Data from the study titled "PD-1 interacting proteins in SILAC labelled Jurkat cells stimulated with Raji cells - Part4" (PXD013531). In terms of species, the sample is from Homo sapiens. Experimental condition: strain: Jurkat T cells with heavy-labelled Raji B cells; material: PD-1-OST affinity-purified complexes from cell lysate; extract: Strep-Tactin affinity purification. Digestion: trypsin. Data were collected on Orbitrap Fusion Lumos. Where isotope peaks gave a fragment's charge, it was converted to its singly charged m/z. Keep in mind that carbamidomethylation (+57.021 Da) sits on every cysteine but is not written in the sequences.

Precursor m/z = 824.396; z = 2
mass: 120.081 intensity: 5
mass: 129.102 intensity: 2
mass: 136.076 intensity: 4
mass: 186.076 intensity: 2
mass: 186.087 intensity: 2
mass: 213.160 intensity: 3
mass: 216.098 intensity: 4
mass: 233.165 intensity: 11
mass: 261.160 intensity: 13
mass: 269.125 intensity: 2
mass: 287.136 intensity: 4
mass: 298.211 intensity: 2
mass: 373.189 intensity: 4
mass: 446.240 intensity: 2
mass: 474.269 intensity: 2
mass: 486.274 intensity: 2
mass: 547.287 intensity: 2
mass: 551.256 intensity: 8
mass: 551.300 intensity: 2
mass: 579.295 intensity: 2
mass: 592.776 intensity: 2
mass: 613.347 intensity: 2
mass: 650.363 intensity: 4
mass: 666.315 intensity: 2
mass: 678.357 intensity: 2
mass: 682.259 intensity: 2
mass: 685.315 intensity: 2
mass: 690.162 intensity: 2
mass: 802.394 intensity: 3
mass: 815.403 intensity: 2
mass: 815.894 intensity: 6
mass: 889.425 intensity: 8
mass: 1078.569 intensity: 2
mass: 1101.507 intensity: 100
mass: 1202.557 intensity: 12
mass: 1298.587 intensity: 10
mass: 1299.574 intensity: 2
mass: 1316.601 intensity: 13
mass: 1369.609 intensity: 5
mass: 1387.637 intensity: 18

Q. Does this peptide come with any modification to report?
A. Yes. On the peptide: a heavy SILAC label on R15.

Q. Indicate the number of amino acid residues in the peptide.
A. 15 residues.

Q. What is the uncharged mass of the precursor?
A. 1646.777 Da, obtained as 2 × (m/z − 1.00728).

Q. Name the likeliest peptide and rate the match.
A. IFANTPDSGCVLGMR(+10) [confident, 99%]

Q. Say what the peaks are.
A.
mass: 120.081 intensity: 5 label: Imm-F
mass: 129.102 intensity: 2 label: ?
mass: 136.076 intensity: 4 label: ?
mass: 186.076 intensity: 2 label: ?
mass: 186.087 intensity: 2 label: internal AN
mass: 213.160 intensity: 3 label: internal VL
mass: 216.098 intensity: 4 label: internal NT
mass: 233.165 intensity: 11 label: a2+
mass: 261.160 intensity: 13 label: b2+
mass: 269.125 intensity: 2 label: internal ANT-H2O
mass: 287.136 intensity: 4 label: internal ANT
mass: 298.211 intensity: 2 label: ?
mass: 373.189 intensity: 4 label: y3+
mass: 446.240 intensity: 2 label: b4+
mass: 474.269 intensity: 2 label: ?
mass: 486.274 intensity: 2 label: y4+
mass: 547.287 intensity: 2 label: b5+
mass: 551.256 intensity: 8 label: y10++
mass: 551.300 intensity: 2 label: ?
mass: 579.295 intensity: 2 label: ?
mass: 592.776 intensity: 2 label: y11-H2O++
mass: 613.347 intensity: 2 label: ?
mass: 650.363 intensity: 4 label: ?
mass: 666.315 intensity: 2 label: ?
mass: 678.357 intensity: 2 label: ?
mass: 682.259 intensity: 2 label: ?
mass: 685.315 intensity: 2 label: y13-H2O++
mass: 690.162 intensity: 2 label: ?
mass: 802.394 intensity: 3 label: y7+
mass: 815.403 intensity: 2 label: ?
mass: 815.894 intensity: 6 label: ?
mass: 889.425 intensity: 8 label: y8+
mass: 1078.569 intensity: 2 label: ?
mass: 1101.507 intensity: 100 label: y10+
mass: 1202.557 intensity: 12 label: y11+
mass: 1298.587 intensity: 10 label: y12-H2O+
mass: 1299.574 intensity: 2 label: y12-NH3+
mass: 1316.601 intensity: 13 label: y12+
mass: 1369.609 intensity: 5 label: ?
mass: 1387.637 intensity: 18 label: y13+